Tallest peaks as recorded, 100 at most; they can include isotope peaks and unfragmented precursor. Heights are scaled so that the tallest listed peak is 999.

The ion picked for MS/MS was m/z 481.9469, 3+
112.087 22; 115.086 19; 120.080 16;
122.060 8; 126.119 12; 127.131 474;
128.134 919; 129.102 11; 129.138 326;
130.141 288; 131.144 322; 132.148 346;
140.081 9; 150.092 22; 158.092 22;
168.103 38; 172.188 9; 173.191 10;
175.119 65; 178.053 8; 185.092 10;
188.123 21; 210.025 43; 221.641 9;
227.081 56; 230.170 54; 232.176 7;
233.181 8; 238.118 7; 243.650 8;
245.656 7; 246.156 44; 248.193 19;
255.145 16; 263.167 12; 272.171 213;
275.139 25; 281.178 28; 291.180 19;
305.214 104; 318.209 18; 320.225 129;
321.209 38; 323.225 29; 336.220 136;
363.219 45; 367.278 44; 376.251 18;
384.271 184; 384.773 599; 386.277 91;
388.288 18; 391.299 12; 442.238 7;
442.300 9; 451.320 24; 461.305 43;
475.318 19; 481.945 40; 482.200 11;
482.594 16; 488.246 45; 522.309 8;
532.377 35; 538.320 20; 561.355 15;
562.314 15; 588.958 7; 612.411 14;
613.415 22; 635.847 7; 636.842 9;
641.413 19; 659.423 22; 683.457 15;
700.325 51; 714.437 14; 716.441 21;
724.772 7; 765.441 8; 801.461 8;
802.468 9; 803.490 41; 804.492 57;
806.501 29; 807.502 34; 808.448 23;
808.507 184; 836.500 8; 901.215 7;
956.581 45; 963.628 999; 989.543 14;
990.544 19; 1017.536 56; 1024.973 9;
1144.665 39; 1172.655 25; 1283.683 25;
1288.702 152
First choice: (+304.21)-AVLRPDSEPR - 90%
Chemical formula: C56[13C]7H107N17[15N]2O19 | Monoisotopic mass: 1442.8166 Da | Bond coverage: 7 of 9 | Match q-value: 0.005 | Protein match: Cholecystokinin (Cck, P01355) | Position in protein: 46-55 | Observed mass: 1442.819 Da | Order not shown by the fragments: L3-R4, P5-D6
Annotation:
| m/z | ion |
|---|---|
| 112.087 | immonium R-NH3 |
| 126.119 | reporter ion |
| 127.131 | reporter ion |
| 128.134 | reporter ion |
| 129.138 | reporter ion |
| 130.141 | reporter ion |
| 131.144 | reporter ion |
| 132.148 | reporter ion |
| 158.092 | y1-NH3 |
| 175.119 | y1 |
| 255.145 | y2-NH3 |
| 272.171 | y2 |
| 305.214 | cleaved tag |
| 376.251 | b1 |
| 475.318 | b2 |
| 481.945 | precursor³⁺ |
| 488.246 | y4 |
| 522.309 | b7²⁺ |
| 700.325 | y6 |
| 956.581 | b6 |
| 1144.665 | a8 |
| 1172.655 | b8 |

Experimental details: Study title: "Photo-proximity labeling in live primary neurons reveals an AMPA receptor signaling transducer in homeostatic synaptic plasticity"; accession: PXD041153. The biological material was derived from Rattus norvegicus. Recorded for this sample: material: primary neurons. Peptides were produced with trypsin as the protease. MS/MS acquired on Orbitrap Exploris 480. Fragments with a clear isotope pattern were recalculated as singly charged ions.